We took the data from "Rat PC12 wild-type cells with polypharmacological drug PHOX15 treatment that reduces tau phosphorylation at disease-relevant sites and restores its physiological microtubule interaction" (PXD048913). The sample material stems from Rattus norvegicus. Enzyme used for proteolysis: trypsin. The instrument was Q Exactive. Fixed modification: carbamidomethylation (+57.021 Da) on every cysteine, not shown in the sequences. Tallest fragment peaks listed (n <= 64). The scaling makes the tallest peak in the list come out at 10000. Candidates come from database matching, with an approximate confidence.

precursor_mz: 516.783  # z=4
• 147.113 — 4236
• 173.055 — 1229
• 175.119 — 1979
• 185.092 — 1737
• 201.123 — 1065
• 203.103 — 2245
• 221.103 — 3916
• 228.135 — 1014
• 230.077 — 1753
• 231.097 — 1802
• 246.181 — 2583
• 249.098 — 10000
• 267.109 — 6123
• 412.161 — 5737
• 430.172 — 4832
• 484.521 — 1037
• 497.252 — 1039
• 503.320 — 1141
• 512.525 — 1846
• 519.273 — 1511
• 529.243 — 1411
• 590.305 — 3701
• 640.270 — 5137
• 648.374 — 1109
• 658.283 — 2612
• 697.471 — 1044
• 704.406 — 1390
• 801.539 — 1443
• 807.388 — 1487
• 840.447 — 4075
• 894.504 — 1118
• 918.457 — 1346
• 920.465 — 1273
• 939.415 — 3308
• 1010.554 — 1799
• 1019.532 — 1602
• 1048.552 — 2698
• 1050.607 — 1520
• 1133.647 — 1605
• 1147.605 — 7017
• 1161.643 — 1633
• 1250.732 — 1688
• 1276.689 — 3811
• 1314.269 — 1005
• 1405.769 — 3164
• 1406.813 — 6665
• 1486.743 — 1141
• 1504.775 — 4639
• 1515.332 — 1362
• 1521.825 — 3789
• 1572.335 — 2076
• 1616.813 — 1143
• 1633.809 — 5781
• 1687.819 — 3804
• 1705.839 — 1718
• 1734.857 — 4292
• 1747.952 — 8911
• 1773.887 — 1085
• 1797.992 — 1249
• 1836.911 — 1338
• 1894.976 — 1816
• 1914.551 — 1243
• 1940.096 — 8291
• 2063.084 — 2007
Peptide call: EHYIDLKDRPFFSGLVK
Conf.: probable
Molecular formula: C97H146N24O26
Theoretical neutral mass: 2063.0840 Da
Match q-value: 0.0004
Protein: Nucleoside diphosphate kinase A (Nme1, Q05982)
Residues: 50-66
Measured neutral mass: 2063.103 Da
Labelled peaks:
• 147.113 — 4236 = y1
• 173.055 — 1229 = ?
• 175.119 — 1979 = ?
• 185.092 — 1737 = ?
• 201.123 — 1065 = ?
• 203.103 — 2245 = ?
• 221.103 — 3916 = ?
• 228.135 — 1014 = ?
• 230.077 — 1753 = ?
• 231.097 — 1802 = ?
• 246.181 — 2583 = y2
• 249.098 — 10000 = b2-H2O
• 267.109 — 6123 = b2
• 412.161 — 5737 = b3-H2O
• 430.172 — 4832 = b3
• 484.521 — 1037 = y16++++
• 497.252 — 1039 = ?
• 503.320 — 1141 = y5
• 512.525 — 1846 = precursor-NH3++++
• 519.273 — 1511 = ?
• 529.243 — 1411 = int HYID
• 590.305 — 3701 = ?
• 640.270 — 5137 = b5-H2O
• 648.374 — 1109 = ?
• 658.283 — 2612 = b5
• 697.471 — 1044 = ?
• 704.406 — 1390 = ?
• 801.539 — 1443 = ?
• 807.388 — 1487 = ?
• 840.447 — 4075 = ?
• 894.504 — 1118 = y8
• 918.457 — 1346 = ?
• 920.465 — 1273 = ?
• 939.415 — 3308 = ?
• 1010.554 — 1799 = ?
• 1019.532 — 1602 = ?
• 1048.552 — 2698 = ?
• 1050.607 — 1520 = y9
• 1133.647 — 1605 = ?
• 1147.605 — 7017 = ?
• 1161.643 — 1633 = ?
• 1250.732 — 1688 = ?
• 1276.689 — 3811 = ?
• 1314.269 — 1005 = ?
• 1405.769 — 3164 = ?
• 1406.813 — 6665 = y12
• 1486.743 — 1141 = ?
• 1504.775 — 4639 = ?
• 1515.332 — 1362 = ?
• 1521.825 — 3789 = ?
• 1572.335 — 2076 = ?
• 1616.813 — 1143 = ?
• 1633.809 — 5781 = ?
• 1687.819 — 3804 = b14-H2O
• 1705.839 — 1718 = b14
• 1734.857 — 4292 = ?
• 1747.952 — 8911 = ?
• 1773.887 — 1085 = ?
• 1797.992 — 1249 = y15
• 1836.911 — 1338 = ?
• 1894.976 — 1816 = ?
• 1914.551 — 1243 = ?
• 1940.096 — 8291 = ?
• 2063.084 — 2007 = ?
Another precursor seems to contribute: AGVTTEEIDHAVHLACIAR, 4+, precursor 516.51. Ions: y1 175.12, b3 228.14, y4 519.27, y5 590.31, y7 840.45, y9 1010.55, y13 1504.78, y14 1633.81, y15 1734.86